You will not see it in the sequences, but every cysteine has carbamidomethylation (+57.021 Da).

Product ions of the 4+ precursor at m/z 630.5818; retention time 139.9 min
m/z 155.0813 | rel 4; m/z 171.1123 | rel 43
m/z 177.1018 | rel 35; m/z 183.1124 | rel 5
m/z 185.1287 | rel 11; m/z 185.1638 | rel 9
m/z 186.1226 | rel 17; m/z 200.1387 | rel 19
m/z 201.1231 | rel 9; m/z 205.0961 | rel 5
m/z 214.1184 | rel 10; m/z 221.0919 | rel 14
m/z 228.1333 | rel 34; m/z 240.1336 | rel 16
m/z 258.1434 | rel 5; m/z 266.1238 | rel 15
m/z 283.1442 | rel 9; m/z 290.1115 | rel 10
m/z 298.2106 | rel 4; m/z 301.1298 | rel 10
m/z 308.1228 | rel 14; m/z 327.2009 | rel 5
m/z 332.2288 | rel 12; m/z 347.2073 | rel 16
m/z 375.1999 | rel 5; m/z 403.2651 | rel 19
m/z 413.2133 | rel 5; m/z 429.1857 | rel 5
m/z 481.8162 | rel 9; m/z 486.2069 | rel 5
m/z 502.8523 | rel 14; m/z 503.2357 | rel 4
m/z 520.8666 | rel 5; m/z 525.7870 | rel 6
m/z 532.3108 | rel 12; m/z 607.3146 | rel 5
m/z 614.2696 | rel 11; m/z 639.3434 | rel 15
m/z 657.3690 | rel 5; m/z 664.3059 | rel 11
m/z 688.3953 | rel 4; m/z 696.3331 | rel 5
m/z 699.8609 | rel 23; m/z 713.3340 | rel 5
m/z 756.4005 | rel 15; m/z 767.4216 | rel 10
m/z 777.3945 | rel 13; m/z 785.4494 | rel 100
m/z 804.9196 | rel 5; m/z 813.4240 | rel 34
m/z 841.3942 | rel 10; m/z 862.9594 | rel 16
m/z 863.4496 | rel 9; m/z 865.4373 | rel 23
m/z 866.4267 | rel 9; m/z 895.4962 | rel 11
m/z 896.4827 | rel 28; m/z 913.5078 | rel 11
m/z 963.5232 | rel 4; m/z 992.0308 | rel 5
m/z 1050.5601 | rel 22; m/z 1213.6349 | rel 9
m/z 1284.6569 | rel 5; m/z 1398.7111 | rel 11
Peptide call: AVGFYGSLVNINAYHQPGVEAGKK, probability 0.99
Modifications: none
Elemental formula: C115H175N31O33
Calculated mass: 2518.2969 Da
Precursor mass error: +0.5 ppm
Share of listed intensity explained: 78%
Cleavages seen: 16 of 23
Stretches of unproven order: A1-V2, Y5-L8, G18-V19, G22-K24
Ion assignments:
m/z 155.0813 | rel 4 | assignment int. PG; m/z 171.1123 | rel 43 | assignment b2
m/z 177.1018 | rel 35 | assignment int. GF-28; m/z 183.1124 | rel 5 | assignment int. SL-18
m/z 185.1287 | rel 11 | assignment none; m/z 185.1638 | rel 9 | assignment none
m/z 186.1226 | rel 17 | assignment int. GK; m/z 200.1387 | rel 19 | assignment a3
m/z 201.1231 | rel 9 | assignment int. SL; m/z 205.0961 | rel 5 | assignment int. GF
m/z 214.1184 | rel 10 | assignment int. VN; m/z 221.0919 | rel 14 | assignment int. YG
m/z 228.1333 | rel 34 | assignment b3; m/z 240.1336 | rel 16 | assignment none
m/z 258.1434 | rel 5 | assignment y5-17^2; m/z 266.1238 | rel 15 | assignment int. HQ
m/z 283.1442 | rel 9 | assignment none; m/z 290.1115 | rel 10 | assignment int. YGS-18
m/z 298.2106 | rel 4 | assignment none; m/z 301.1298 | rel 10 | assignment int. YH
m/z 308.1228 | rel 14 | assignment int. YGS; m/z 327.2009 | rel 5 | assignment int. LVN
m/z 332.2288 | rel 12 | assignment y3; m/z 347.2073 | rel 16 | assignment a4
m/z 375.1999 | rel 5 | assignment b4; m/z 403.2651 | rel 19 | assignment y4
m/z 413.2133 | rel 5 | assignment int. NINA; m/z 429.1857 | rel 5 | assignment int. YHQ
m/z 481.8162 | rel 9 | assignment none; m/z 486.2069 | rel 5 | assignment int. NAYH
m/z 502.8523 | rel 14 | assignment none; m/z 503.2357 | rel 4 | assignment none
m/z 520.8666 | rel 5 | assignment none; m/z 525.7870 | rel 6 | assignment y10^2
m/z 532.3108 | rel 12 | assignment y5; m/z 607.3146 | rel 5 | assignment y11^2
m/z 614.2696 | rel 11 | assignment none; m/z 639.3434 | rel 15 | assignment none
m/z 657.3690 | rel 5 | assignment none; m/z 664.3059 | rel 11 | assignment b7-18
m/z 688.3953 | rel 4 | assignment y7; m/z 696.3331 | rel 5 | assignment none
m/z 699.8609 | rel 23 | assignment y13^2; m/z 713.3340 | rel 5 | assignment none
m/z 756.4005 | rel 15 | assignment y14^2; m/z 767.4216 | rel 10 | assignment none
m/z 777.3945 | rel 13 | assignment b8-18; m/z 785.4494 | rel 100 | assignment y8
m/z 804.9196 | rel 5 | assignment y15-17^2; m/z 813.4240 | rel 34 | assignment y15^2
m/z 841.3942 | rel 10 | assignment none; m/z 862.9594 | rel 16 | assignment y16^2
m/z 863.4496 | rel 9 | assignment none; m/z 865.4373 | rel 23 | assignment none
m/z 866.4267 | rel 9 | assignment none; m/z 895.4962 | rel 11 | assignment y9-18
m/z 896.4827 | rel 28 | assignment y9-17; m/z 913.5078 | rel 11 | assignment y9
m/z 963.5232 | rel 4 | assignment none; m/z 992.0308 | rel 5 | assignment none
m/z 1050.5601 | rel 22 | assignment y10; m/z 1213.6349 | rel 9 | assignment y11
m/z 1284.6569 | rel 5 | assignment y12; m/z 1398.7111 | rel 11 | assignment y13

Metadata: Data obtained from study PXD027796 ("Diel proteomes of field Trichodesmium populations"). Conditions of this sample: organism: Trichodesmium; material: colonies of mixed morphology; setting: open ocean surface, subtropical Atlantic; extract: SDS protein extract, tryptic digest. The protein sample was treated with trypsin for digestion. Spectra were acquired on Q Exactive HF.